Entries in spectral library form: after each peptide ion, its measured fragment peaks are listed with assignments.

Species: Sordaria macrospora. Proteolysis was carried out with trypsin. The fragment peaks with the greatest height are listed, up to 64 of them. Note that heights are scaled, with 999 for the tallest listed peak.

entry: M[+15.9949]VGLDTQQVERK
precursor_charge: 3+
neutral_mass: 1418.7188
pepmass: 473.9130
m_z: [127.087, 129.102, 130.086, 143.118, 147.113, 155.118, 167.081, 171.077, 171.113, 175.119, 183.149, 185.092, 201.135, 212.103, 219.116, 234.116, 244.165, 247.111, 280.167, 286.143, 303.213, 304.132, 385.217, 385.711, 395.194, 398.166, 403.230, 422.551, 428.230, 432.256, 444.747, 452.581, 459.219, 468.244, 493.261, 496.240, 502.261, 513.269, 531.327, 532.244, 558.804, 560.298, 569.293, 586.313, 624.308, 636.849, 641.841, 642.353, 659.383, 661.344, 670.390, 697.346, 757.388, 758.375, 770.413, 775.393, 787.442, 888.484, 947.553, 968.499, 986.497, 1003.521, 1155.597, 1173.622]
intensity: [87, 130, 67, 286, 95, 422, 60, 64, 129, 59, 76, 83, 204, 89, 995, 59, 149, 163, 94, 86, 260, 64, 64, 94, 160, 68, 85, 125, 213, 360, 316, 186, 89, 92, 106, 86, 256, 132, 603, 107, 78, 114, 137, 88, 63, 127, 156, 220, 700, 114, 140, 66, 64, 109, 136, 160, 235, 167, 110, 155, 92, 240, 108, 999]
ann: [null, "y(1)-H2O", "y(1)-NH3", "internal GL-CO", "y(1)", null, null, null, "internal GL", null, null, null, null, null, "a(2)", null, null, "b(2)", null, null, "y(2)", "b(3)", "y(6)-H2O^2", "y(6)-NH3^2", null, null, null, null, null, "y(3)", "y(7)^2", "parent-CH4SO^3", null, "b(5)-CH4SO", "y(8)-H2O^2", null, "y(8)^2", null, "y(4)", "b(5)", "y(9)^2", null, "b(6)-CH4SO", null, null, "y(11)^2", null, "y(5)-NH3", "y(5)", null, null, "b(7)-CH4SO", null, null, "y(6)-NH3", null, "y(6)", "y(7)", null, null, "y(8)-NH3", "y(8)", null, "y(10)"]
Confidence in the match: near certain

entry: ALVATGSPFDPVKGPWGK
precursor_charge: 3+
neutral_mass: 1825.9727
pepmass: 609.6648
m_z: [129.102, 143.118, 147.113, 157.133, 171.112, 173.092, 185.128, 185.163, 187.108, 199.181, 204.134, 212.103, 217.133, 226.118, 233.165, 239.175, 245.128, 246.108, 261.159, 272.124, 284.196, 299.134, 317.145, 325.185, 325.224, 355.232, 360.154, 390.213, 398.198, 434.754, 447.187, 487.267, 509.265, 526.279, 544.287, 556.277, 605.248, 614.329, 657.846, 658.286, 665.376, 672.383, 684.367, 686.354, 722.389, 730.365, 736.881, 771.436, 772.396, 821.929, 845.396, 850.487, 868.502, 958.480, 983.528, 984.516, 1024.515, 1081.531, 1130.600, 1227.650, 1314.647, 1371.682, 1525.780, 1751.912]
intensity: [93, 84, 43, 620, 90, 74, 698, 61, 29, 63, 119, 42, 92, 64, 146, 79, 53, 34, 90, 37, 256, 63, 67, 38, 33, 38, 358, 27, 58, 68, 50, 74, 42, 35, 260, 32, 26, 464, 112, 47, 44, 201, 41, 125, 42, 55, 200, 39, 175, 64, 131, 49, 999, 196, 254, 45, 48, 32, 140, 523, 52, 46, 143, 55]
ann: ["y(1)-H2O", "internal VA-CO", "y(1)", "a(2)", "internal VA", "internal AT", "b(2)", null, "y(2)-NH3", null, "y(2)", null, "internal PF-CO", null, null, null, "internal PF", "internal TGS", null, null, "b(3)", null, "internal ATGS", null, "internal PVK", "b(4)", "internal PFD", "y(3)", null, "y(8)^2", "internal SPFD", "y(4)", null, null, "y(5)", "internal PFDPV", null, "y(11)^2", "y(12)^2", null, "internal PVKGPW", "y(6)", "internal PFDPVK", "y(13)^2", null, null, "y(14)^2", null, "y(15)^2", "y(16)^2", null, null, "y(8)", null, "y(9)", null, null, null, "y(10)", "y(11)", null, null, "y(15)-H2O", null]
Confidence in the match: near certain